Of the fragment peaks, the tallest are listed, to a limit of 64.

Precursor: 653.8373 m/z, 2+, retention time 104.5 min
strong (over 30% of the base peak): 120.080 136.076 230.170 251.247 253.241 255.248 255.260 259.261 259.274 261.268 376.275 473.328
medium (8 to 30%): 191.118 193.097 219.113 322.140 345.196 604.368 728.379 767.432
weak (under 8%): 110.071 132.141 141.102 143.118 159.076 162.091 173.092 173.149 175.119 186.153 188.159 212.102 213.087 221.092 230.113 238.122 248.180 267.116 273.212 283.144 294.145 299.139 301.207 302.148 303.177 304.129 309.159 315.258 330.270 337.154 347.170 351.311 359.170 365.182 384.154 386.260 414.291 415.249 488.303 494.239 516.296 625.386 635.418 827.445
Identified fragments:
376.275	y1 +K[TMT6plex]
473.328	y2 +P
604.368	y3 +M
767.432	y4 +Y
219.113	b2 +FA
302.148	b3-H2O
359.170	b4-H2O
191.118	a2
212.102	internal-ATG-H2O
230.113	internal-ATG
304.129	internal-TGY-H2O
322.140	internal-TGY
384.154	internal-GYY
120.080	Imm-F
136.076	Imm-Y
230.170	whole tag
Sequences that fit:
1. FATGYYMPK[TMT6plex] (confident, 99%)
Chemical formula: C60[13C]4H92N11[15N]O15S; Error: -2.3 ppm; Intensity explained: 41%; Bonds covered: 5 of 8; Protein match: U3 small nucleolar RNA-associated protein 19 (MGAL_10B074405, A0A8B6CMH0)

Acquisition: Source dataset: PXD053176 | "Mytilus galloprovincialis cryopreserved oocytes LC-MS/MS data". The sample originates from Mytilus galloprovincialis. Experimental condition: material: oocytes; multiplexed conditions: seawater control, DMSO 1.5 M, ethylene glycol 1.5 M, each cryoprotectant with flash freezing or monitored slow freezing; fraction: 5. Proteins were subjected to digestion with trypsin. Tandem mass spectra were obtained on LTQ Orbitrap Elite.